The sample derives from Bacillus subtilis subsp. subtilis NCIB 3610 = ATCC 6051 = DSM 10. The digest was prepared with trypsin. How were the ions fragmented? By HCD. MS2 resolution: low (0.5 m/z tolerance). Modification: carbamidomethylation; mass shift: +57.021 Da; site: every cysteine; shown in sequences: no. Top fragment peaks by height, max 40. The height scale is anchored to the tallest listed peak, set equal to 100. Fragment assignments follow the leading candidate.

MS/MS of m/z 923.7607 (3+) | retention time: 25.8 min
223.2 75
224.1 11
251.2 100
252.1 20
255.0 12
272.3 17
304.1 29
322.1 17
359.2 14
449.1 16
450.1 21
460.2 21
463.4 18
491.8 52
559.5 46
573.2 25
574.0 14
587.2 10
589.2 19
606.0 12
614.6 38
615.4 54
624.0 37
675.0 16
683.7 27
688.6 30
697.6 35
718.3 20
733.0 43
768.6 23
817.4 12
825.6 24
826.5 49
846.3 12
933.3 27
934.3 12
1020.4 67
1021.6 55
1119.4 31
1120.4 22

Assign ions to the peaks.
359.2 is y3+, 460.2 is y4+, 589.2 is y5+, 718.3 is y6+, 846.3 is y7+, 933.3 is y8+, 1020.4 is y9+, 1119.4 is y10+, 688.6 is y13++, 251.2 is b2+, 322.1 is b3+, 450.1 is b4+, 587.2 is b5+, 463.4 is b8++, 491.8 is b9++, 573.2 is b10++, 624.0 is b11++, 697.6 is b12++, 733.0 is b13++, 825.6 is b15++, 255.0 is y2-NH3+, 304.1 is b3-H2O+, 223.2 is a2+, 934.3 is y8+ M+1, 1120.4 is y10+ M+1

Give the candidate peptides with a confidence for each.
1. HLAQHNSHGYTFAADVSSQEETSPR: 99%